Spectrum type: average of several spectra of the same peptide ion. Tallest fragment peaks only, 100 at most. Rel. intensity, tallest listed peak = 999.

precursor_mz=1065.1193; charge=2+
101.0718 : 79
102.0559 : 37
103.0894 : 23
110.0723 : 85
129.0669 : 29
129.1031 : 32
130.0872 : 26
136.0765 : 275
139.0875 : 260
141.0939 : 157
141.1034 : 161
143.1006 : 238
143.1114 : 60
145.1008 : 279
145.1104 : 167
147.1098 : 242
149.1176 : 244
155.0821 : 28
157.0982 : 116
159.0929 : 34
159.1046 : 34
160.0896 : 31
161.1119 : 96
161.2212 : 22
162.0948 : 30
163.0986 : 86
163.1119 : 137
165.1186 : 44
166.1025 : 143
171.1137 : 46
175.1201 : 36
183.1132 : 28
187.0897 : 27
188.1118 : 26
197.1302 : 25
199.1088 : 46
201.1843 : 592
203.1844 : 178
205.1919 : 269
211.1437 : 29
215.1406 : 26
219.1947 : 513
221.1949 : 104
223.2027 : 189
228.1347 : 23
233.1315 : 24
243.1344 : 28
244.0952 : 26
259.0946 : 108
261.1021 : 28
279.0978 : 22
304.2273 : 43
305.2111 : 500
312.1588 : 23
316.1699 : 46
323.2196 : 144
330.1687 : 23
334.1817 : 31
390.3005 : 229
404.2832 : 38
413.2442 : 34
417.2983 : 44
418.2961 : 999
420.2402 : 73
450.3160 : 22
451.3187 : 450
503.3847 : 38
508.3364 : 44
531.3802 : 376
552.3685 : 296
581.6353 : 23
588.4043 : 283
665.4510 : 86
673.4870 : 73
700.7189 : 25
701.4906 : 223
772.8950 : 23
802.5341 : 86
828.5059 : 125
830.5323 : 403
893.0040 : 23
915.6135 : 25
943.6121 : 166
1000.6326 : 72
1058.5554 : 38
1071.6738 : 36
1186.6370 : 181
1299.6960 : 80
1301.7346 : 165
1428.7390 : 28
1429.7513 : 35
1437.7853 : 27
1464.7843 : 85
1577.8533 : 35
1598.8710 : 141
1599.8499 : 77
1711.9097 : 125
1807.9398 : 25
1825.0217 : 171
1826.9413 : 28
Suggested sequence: (+304.21)-ILGLEIGADDYITK(+304.21) - secure, 99%
PTMs: an iTRAQ 8-plex tag on the N-terminus and an iTRAQ 8-plex tag on K14
Share of listed intensity explained: 51%
Bonds covered: 12 of 13
Protein: Aerobic respiration control protein ArcA (arcA, P0A9Q1)
Protein's organism: Escherichia coli
Order not fixed by the main ion series: none
Matched peaks: b1 at 418.2961, whole tag at 305.2111, y1 at 451.3187, b5 at 830.5323, b2 at 531.3802, y2 at 552.3685, b3 at 588.4043, Y immonium at 136.0765, a1 at 390.3005, b4 at 701.4906, y8 at 1186.6370, b6 at 943.6121, b10 at 1301.7346, y12 at 1598.8710, y4 at 828.5059, y13 at 1711.9097, y3 at 665.4510, a5 at 802.5341, b11 at 1464.7843, y9 at 1299.6960, int. GA-CO at 101.0718, y12 isotope at 1599.8499, a4 at 673.4870, b7 at 1000.6326, int. LG at 171.1137, y6 at 1058.5554, a2 at 503.3847, E immonium at 102.0559, b8 at 1071.6738, y10 isotope at 1429.7513, b12 at 1577.8533, int. LGLE at 413.2442, int. GA at 129.0669, y10 at 1428.7390, int. LE at 243.1344, int. IT at 215.1406, int. GAD at 244.0952, int. IT-H2O at 197.1302, a6 at 915.6135, int. DY at 279.0978

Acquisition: Organism of origin: Escherichia coli. The method of fragmentation was HCD.